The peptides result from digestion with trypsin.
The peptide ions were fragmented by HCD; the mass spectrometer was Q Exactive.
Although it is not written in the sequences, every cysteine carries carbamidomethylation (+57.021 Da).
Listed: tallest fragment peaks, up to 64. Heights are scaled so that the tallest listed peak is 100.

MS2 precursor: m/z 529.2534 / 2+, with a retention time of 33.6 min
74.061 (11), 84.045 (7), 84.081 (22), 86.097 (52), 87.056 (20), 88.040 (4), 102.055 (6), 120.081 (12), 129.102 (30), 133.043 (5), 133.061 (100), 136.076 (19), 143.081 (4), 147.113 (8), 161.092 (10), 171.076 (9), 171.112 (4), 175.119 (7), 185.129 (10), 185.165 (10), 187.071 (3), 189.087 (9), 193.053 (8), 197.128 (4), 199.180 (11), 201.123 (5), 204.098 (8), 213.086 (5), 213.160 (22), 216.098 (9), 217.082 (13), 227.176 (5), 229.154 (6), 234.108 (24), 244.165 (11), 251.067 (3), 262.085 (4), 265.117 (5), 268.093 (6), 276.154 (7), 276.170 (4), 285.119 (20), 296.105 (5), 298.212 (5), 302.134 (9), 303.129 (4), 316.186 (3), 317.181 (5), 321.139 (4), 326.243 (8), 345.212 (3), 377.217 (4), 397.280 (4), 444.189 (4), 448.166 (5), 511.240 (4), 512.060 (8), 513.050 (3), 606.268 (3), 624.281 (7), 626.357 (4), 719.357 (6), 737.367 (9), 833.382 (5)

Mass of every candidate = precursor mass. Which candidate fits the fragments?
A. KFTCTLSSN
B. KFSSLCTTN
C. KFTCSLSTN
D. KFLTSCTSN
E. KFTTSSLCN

C, that is, KFTCSLSTN. Totals of matched b and y ions: 3 for A, 3 for B, 7 for C, 4 for D and 3 for E.

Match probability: 99%
Fragment ions:
T immonium: 74.061
K-NH3 immonium: 84.081
L/I immonium: 86.097
N immonium: 87.056
F immonium: 120.081
C(cam) immonium: 133.043
y1: 133.061
y2-H2O: 216.098
y2-NH3: 217.082
y2: 234.108
b2: 276.170
y3-H2O: 303.129
y3: 321.139
b3: 377.217
b5-H2O: 606.268
b5: 624.281
b6-H2O: 719.357
b6: 737.367